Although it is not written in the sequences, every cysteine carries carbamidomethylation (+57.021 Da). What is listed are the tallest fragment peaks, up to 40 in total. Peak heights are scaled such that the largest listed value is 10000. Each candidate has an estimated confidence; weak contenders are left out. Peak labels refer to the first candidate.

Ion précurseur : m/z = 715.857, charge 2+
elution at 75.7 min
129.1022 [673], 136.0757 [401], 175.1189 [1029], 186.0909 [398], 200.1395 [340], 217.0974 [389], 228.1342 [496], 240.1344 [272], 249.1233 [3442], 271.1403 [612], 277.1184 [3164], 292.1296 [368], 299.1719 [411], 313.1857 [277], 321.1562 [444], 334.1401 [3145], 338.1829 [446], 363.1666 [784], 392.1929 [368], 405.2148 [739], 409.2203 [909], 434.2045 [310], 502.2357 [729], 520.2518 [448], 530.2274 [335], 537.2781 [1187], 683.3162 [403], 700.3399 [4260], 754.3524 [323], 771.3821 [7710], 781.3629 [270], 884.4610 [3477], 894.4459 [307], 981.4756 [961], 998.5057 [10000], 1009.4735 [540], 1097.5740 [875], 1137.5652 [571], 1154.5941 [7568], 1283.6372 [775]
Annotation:
175.1189: y1
338.1829: y2
409.2203: y3
537.2781: y4
700.3399: y5
771.3821: y6
884.4610: y7
998.5057: y8
1097.5740: y9
1154.5941: y10
1283.6372: y11
277.1184: b2
334.1401: b3
321.1562: y2-NH3
392.1929: y3-NH3
520.2518: y4-NH3
683.3162: y5-NH3
754.3524: y6-NH3
981.4756: y8-NH3
1137.5652: y10-NH3
530.2274: b5-NH3
249.1233: a2
200.1395: internal-NL-CO
228.1342: internal-NL
271.1403: internal-GVN
292.1296: internal-YQ
299.1719: internal-NLA
363.1666: internal-AYQ
434.2045: internal-AYQA
136.0757: Imm-Y
Suggested sequence: FEGVNLAYQAYR (confidence 99%)
Elemental formula: C66H95N17O19 | Theoretical neutral mass: 1429.6990 Da | Share of listed intensity explained: 92% | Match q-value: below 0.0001 | Residues the ladder does not order: none

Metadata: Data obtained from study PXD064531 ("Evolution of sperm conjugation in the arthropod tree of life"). Sample conditions: organism: Cuerna striata; material: spermatostyles (pooled from several males); extract: SDS-PAGE gel slice, in-gel tryptic digest; fraction: gel slice 3. Peptides were generated by digestion with trypsin. Tandem mass spectra were obtained on Orbitrap Fusion Lumos.